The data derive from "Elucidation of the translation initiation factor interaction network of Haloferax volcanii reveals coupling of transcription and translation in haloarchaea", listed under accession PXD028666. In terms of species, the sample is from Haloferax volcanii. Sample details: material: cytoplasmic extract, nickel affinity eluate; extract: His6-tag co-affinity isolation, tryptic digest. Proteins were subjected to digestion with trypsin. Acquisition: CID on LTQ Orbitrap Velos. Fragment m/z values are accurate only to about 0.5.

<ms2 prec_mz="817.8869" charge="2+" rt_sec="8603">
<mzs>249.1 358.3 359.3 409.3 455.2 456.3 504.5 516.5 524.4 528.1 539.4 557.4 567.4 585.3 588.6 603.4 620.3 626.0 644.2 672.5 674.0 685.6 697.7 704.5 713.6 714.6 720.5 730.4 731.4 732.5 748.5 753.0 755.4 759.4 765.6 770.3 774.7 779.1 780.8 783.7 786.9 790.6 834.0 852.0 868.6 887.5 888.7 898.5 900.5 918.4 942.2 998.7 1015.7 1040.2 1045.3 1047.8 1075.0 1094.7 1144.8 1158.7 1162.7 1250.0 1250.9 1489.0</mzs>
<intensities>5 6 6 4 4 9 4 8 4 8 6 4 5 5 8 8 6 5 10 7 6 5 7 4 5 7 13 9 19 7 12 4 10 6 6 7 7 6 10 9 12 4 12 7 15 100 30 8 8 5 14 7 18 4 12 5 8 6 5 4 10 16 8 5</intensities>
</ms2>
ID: GDNVSFQPSDVGGEVK (prob. 99%)
Mods: none
Elemental formula: C69H107N19O27
Theoretical neutral mass: 1633.7584 Da
Backbone bonds with an ion: 7 of 15
Observed mass: 1633.759 Da
Stretches of unproven order: G1-V4, S9-D10, V11-V15
Annotation: 455.2 b5-H2O; 456.3 b5-NH3; 588.6 y6; 603.4 b6-NH3; 620.3 b6; 685.6 y7-H2O; 720.5 a7; 730.4 b7-H2O; 731.4 b7-NH3; 732.5 b7-NH3 isotope; 748.5 b7; 780.8 y15-H2O^2+; 790.6 y8; 887.5 y9; 888.7 y9 isotope; 998.7 y10-NH3; 1015.7 y10; 1144.8 y11-H2O; 1162.7 y11; 1250.0 y12; 1250.9 y12 isotope; 1489.0 b15